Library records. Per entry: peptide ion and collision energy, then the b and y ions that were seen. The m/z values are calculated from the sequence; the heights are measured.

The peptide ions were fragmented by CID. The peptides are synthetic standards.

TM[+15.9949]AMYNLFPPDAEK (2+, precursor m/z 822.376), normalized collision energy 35
249.090 1 b(2)
276.155 1 y(2)
320.127 3 b(3)
347.193 2 y(3)
402.200 1 y(7)++
451.168 2 b(4)
458.742 1 y(8)++
462.219 1 y(4)
559.272 4 y(5)
597.295 1 y(10)++
614.231 3 b(5)
656.325 100 y(6)
698.334 1 y(12)++
728.274 2 b(6)
803.393 25 y(7)
841.358 7 b(7)
916.477 5 y(8)
988.427 34 b(8)
1030.520 10 y(9)
1085.479 1 b(9)
1182.532 1 b(10)
1193.584 9 y(10)
1297.559 2 b(11)
1324.624 2 y(11)
1368.596 1 b(12)
1395.661 6 y(12)
1497.639 2 b(13)

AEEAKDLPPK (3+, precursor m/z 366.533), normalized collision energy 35
122.586 1 y(2)++
147.113 4 y(1)
171.113 8 y(3)++
201.087 55 b(2)
227.655 3 y(4)++
244.166 15 y(2)
265.134 5 b(5)++
285.168 3 y(5)++
322.648 17 b(6)++
330.130 7 b(3)
341.218 73 y(3)
349.216 29 y(6)++
379.190 10 b(7)++
384.734 25 y(7)++
401.167 4 b(4)
427.716 9 b(8)++
449.256 100 y(8)++
454.302 14 y(4)
476.243 3 b(9)++
513.777 31 y(9)++
529.262 9 b(5)
569.329 6 y(5)
644.289 11 b(6)
697.424 1 y(6)
757.373 5 b(7)
768.461 1 y(7)
854.425 1 b(8)

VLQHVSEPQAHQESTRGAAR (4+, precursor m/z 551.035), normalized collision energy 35
159.100 1 y(3)++
175.119 1 y(1)
177.443 1 y(5)+++
211.126 1 y(6)+++
213.160 5 b(2)
240.137 1 y(7)+++
246.156 1 y(2)
265.662 1 y(5)++
283.151 1 y(8)+++
289.176 1 b(5)++
316.185 1 y(6)++
317.193 1 y(3)
332.692 1 b(6)++
341.218 4 b(3)
359.701 12 y(7)++
371.523 10 y(10)+++
374.215 3 y(4)
395.202 6 y(11)+++
397.214 1 b(7)++
409.547 1 b(11)+++
424.223 5 y(8)++
437.889 1 y(12)+++
445.740 2 b(8)++
452.234 1 b(12)+++
470.240 1 y(13)+++
478.277 7 b(4)
488.252 19 y(9)++
509.769 4 b(9)++
513.254 3 y(14)+++
524.258 6 b(14)+++
542.264 50 y(15)+++
545.288 1 b(10)++
556.781 7 y(10)++
557.941 1 b(15)+++
577.346 17 b(5)
592.300 40 y(11)++
609.975 1 b(16)+++
613.817 2 b(11)++
620.974 100 y(17)+++
631.363 1 y(6)
656.329 8 y(12)++
664.378 9 b(6)
676.340 2 b(19)+++
677.847 3 b(12)++
701.354 4 y(19)+++
704.856 39 y(13)++
718.395 1 y(7)
742.368 6 b(13)++
769.377 5 y(14)++
793.420 19 b(7)
812.893 33 y(15)++
836.408 1 b(15)++
847.438 1 y(8)
862.427 10 y(16)++
890.473 1 b(8)
930.957 1 y(17)++
942.969 1 b(17)++
975.497 1 y(9)
978.488 1 b(18)++
1018.532 1 b(9)
1089.569 2 b(10)

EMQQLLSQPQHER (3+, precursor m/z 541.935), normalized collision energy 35
175.119 1 y(1)
221.114 1 y(3)++
261.090 1 b(2)
285.143 1 y(4)++
304.162 1 y(2)
333.670 18 y(5)++
389.149 14 b(3)
397.699 9 y(6)++
441.215 94 y(7)++
441.220 94 y(3)
497.757 100 y(8)++
517.208 1 b(4)
554.299 29 y(9)++
569.279 1 y(4)
618.328 28 y(10)++
630.292 1 b(5)
666.332 5 y(5)
682.357 20 y(11)++
725.343 20 b(12)++
743.376 1 b(6)
747.878 1 y(12)++
794.390 1 y(6)
830.408 1 b(7)
881.422 1 y(7)
958.466 1 b(8)
994.506 1 y(8)
1107.591 1 y(9)
1235.649 1 y(10)

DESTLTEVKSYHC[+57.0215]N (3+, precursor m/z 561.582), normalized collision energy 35
245.077 11 b(2)
293.091 1 y(2)
297.110 1 y(4)++
332.109 1 b(3)
430.150 1 y(3)
433.157 2 b(4)
454.208 5 y(7)++
502.251 3 b(9)++
518.729 5 y(8)++
546.241 7 b(5)
569.253 5 y(9)++
593.214 1 y(4)
625.795 9 y(10)++
647.288 2 b(6)
676.319 16 y(11)++
680.246 4 y(5)
695.828 1 b(12)++
719.835 100 y(12)++
775.843 6 b(13)++
776.331 4 b(7)
784.357 3 y(13)++
808.341 1 y(6)
875.399 1 b(8)
907.409 1 y(7)
1003.494 1 b(9)
1137.499 1 y(9)

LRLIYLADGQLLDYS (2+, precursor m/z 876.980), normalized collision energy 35
269.113 6 y(2)
270.192 4 b(2)
383.277 5 b(3)
384.140 5 y(3)
422.276 1 b(7)++
496.361 32 b(4)
497.224 16 y(4)
508.300 1 b(9)++
572.330 16 b(10)++
610.308 13 y(5)
628.872 29 b(11)++
659.424 41 b(5)
685.414 12 b(12)++
738.367 3 y(6)
742.927 100 b(13)++
772.508 60 b(6)
795.388 26 y(7)
820.438 7 y(14)++
824.459 80 b(14)++
843.545 57 b(7)
910.415 13 y(8)
958.572 49 b(8)
981.452 25 y(9)
1015.594 7 b(9)
1094.536 21 y(10)
1143.652 51 b(10)
1256.736 52 b(11)
1257.600 52 y(11)
1369.820 59 b(12)
1370.684 34 y(12)
1483.768 4 y(13)
1484.847 30 b(13)
1647.911 1 b(14)

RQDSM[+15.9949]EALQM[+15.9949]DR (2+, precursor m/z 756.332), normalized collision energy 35
285.167 8 b(2)
290.146 2 y(2)
375.184 1 y(6)++
382.156 3 b(6)++
400.194 100 b(3)
417.674 3 b(7)++
437.181 1 y(3)
474.216 1 b(8)++
487.226 6 b(4)
513.223 1 y(8)++
538.245 1 b(9)++
565.240 3 y(4)
611.763 1 b(10)++
614.253 3 y(10)++
634.261 5 b(5)
669.277 3 b(11)++
678.282 10 y(11)++
678.324 10 y(5)
749.361 19 y(6)
763.304 13 b(6)
834.341 9 b(7)
878.404 3 y(7)
947.425 16 b(8)
1025.439 2 y(8)
1075.484 14 b(9)
1112.471 66 y(9)
1222.519 3 b(10)
1227.498 11 y(10)
1337.546 45 b(11)
1355.557 7 y(11)

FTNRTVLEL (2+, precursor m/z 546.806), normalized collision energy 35
249.123 3 b(2)
261.145 9 y(2)
310.661 1 b(5)++
360.195 1 b(6)++
363.166 1 b(3)
374.229 11 y(3)
416.737 6 b(7)++
422.748 1 y(7)++
473.272 18 y(8)++
481.259 100 b(8)++
519.267 5 b(4)
574.345 1 y(5)
620.315 3 b(5)
719.383 32 b(6)
730.446 1 y(6)
832.468 50 b(7)
844.489 7 y(7)
945.536 1 y(8)
961.510 15 b(8)

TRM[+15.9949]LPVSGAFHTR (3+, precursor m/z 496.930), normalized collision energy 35
175.119 14 y(1)
203.099 2 b(3)++
207.116 13 y(3)++
258.156 7 b(2)
259.641 4 b(4)++
276.167 22 y(2)
280.651 18 y(4)++
308.168 76 b(5)++
316.169 11 y(5)++
344.680 39 y(6)++
357.702 30 b(6)++
388.196 100 y(7)++
401.218 26 b(7)++
405.191 20 b(3)
413.226 53 y(3)
429.729 38 b(8)++
465.247 61 b(9)++
486.257 67 y(9)++
518.276 41 b(4)
538.781 7 b(10)++
542.799 24 y(10)++
560.294 65 y(4)
607.311 33 b(11)++
615.328 23 b(5)
616.316 26 y(11)++
631.331 40 y(5)
657.835 16 b(12)++
688.353 55 y(6)
694.367 9 y(12)++
714.397 47 b(6)
775.385 90 y(7)
801.429 12 b(7)
858.450 7 b(8)
874.453 6 y(8)
929.487 9 b(9)
971.506 1 y(9)
1076.556 4 b(10)
1084.590 1 y(10)
1213.615 1 b(11)

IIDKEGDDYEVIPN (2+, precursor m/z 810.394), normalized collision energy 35
227.175 1 b(2)
230.114 9 y(2)
342.202 1 b(3)
343.198 6 y(3)
386.198 1 b(7)++
442.266 1 y(4)
470.297 1 b(4)
525.243 1 b(9)++
571.309 2 y(5)
589.764 1 b(10)++
599.340 1 b(5)
639.298 4 b(11)++
639.796 5 y(11)++
656.361 1 b(6)
695.840 7 b(12)++
697.310 3 y(12)++
734.372 2 y(6)
744.367 2 b(13)++
753.852 1 y(13)++
771.388 2 b(7)
849.399 1 y(7)
886.415 2 b(8)
964.426 1 y(8)
1021.447 1 y(9)
1049.479 5 b(9)
1150.490 1 y(10)
1178.521 3 b(10)
1277.590 16 b(11)
1278.585 13 y(11)
1390.674 100 b(12)
1393.612 3 y(12)
1506.696 1 y(13)